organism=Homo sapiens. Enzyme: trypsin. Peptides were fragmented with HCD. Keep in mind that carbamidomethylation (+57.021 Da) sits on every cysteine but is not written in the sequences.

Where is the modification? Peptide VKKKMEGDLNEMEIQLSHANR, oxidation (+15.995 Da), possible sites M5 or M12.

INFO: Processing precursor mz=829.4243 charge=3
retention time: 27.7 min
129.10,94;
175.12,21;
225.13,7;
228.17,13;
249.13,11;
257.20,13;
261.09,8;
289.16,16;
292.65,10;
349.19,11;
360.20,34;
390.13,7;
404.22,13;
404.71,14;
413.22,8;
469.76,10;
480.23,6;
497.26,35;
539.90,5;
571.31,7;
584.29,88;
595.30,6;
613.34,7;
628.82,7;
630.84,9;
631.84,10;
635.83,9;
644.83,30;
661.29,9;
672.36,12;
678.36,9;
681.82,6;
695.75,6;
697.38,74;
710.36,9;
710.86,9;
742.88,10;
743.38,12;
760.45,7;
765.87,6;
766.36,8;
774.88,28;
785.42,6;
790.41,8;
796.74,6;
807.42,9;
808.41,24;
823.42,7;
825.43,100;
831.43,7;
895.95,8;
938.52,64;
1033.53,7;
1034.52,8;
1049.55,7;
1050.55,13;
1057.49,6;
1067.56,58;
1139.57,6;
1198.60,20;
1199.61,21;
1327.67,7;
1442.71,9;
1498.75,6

The peptide is VKKKM(ox)EGDLNEMEIQLSHANR, with the modification on M5. With the modification on M5 there is a fit to b11²⁺ at 644.83, b6 at 760.45 and y10 at 1198.60; with it on M12 there is not.

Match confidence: 98%
Peak assignments: y7 825.43, y5 584.29, y6 697.38, y8 938.52, y9 1067.56, y4 497.26, y3 360.20, b11²⁺ 644.83, b13²⁺ 774.88, y7-NH3 808.41, y10 iso1 1199.61, y1 175.12, y10 1198.60, y2 289.16, y7-NH3²⁺ 404.71, int KK 257.20, b2 228.17, y9-NH3 1050.55, y7-H2O²⁺ 404.22, y4²⁺ 249.13, y6²⁺ 349.19, y5²⁺ 292.65, y8²⁺ 469.76, y7-H2O 807.42, b12²⁺ iso1 710.86, b11-H2O²⁺ 635.83, b12²⁺ 710.36, b13-NH3²⁺ 766.36, int EM 261.09, y7²⁺ 413.22, int EME 390.13, b10-H2O²⁺ 571.31, b14²⁺ 831.43, precursor-H2O³⁺ 823.42, b6 760.45, y9-H2O 1049.55, y18-NH3²⁺ 1057.49, b13-H2O²⁺ 765.87, y4-NH3 480.23